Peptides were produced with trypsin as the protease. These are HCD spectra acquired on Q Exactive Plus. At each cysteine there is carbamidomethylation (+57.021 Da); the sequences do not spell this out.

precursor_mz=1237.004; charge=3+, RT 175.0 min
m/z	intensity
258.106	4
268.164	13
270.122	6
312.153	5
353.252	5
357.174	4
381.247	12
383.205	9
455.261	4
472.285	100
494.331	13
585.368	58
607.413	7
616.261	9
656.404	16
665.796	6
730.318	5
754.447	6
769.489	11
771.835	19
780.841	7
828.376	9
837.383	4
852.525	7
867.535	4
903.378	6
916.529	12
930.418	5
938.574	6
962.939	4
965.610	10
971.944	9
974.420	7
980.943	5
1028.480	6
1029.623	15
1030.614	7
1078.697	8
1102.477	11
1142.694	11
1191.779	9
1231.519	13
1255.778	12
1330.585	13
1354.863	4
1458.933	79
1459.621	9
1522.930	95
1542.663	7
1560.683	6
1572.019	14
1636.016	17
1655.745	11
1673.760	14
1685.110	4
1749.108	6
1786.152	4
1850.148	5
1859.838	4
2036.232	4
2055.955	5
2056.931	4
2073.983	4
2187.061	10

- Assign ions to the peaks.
  y4+: 472.285
y5+ +L: 585.368
y6+ +A: 656.404
y7+ +I: 769.489
y8+ +M(ox): 916.529
y10+ +LI: 1142.694
y11+ +I: 1255.778
y14+ +PAV: 1522.930
y15+ +L: 1636.016
y16+ +I: 1749.108
y17+ +T: 1850.148
y18+ +W: 2036.232
b8+: 903.378
b9+ +A: 974.420
b10+ +Q: 1102.477
b11+ +E: 1231.519
b11++: 616.261
b12+ +V: 1330.585
b12++: 665.796
b13+ +E: 1459.621
b13++: 730.318
b14+ +T: 1560.683
b14++: 780.841
b15+ +I: 1673.760
b15++: 837.383
b16+ +W: 1859.838
b16++: 930.418
b17++ +T: 980.943
b18+ +I: 2073.983
b19+ +L: 2187.061
y4-NH3+: 455.261
y8-CH4SO+: 852.525
y9-CH4SO+: 965.610
y10-CH4SO+: 1078.697
y11-CH4SO+: 1191.779
y14-CH4SO+: 1458.933
y15-CH4SO+: 1572.019
y16-CH4SO+: 1685.110
y17-CH4SO+: 1786.152
b14-H2O+: 1542.663
b14-H2O++: 771.835
b15-H2O+: 1655.745
b15-H2O++: 828.376
b17-H2O++: 971.944
b18-H2O+: 2055.955
b18-NH3+: 2056.931
b18-H2O++: 1028.480
internal QE: 258.106
internal PAV: 268.164
internal QEV: 357.174
internal LPAV: 381.247
internal PAVIL: 494.331
internal PAVILI: 607.413

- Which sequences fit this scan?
  LTHTSTM(ox)DAQEVETIWTILPAVILIM(ox)IALPSLR, secure, 99%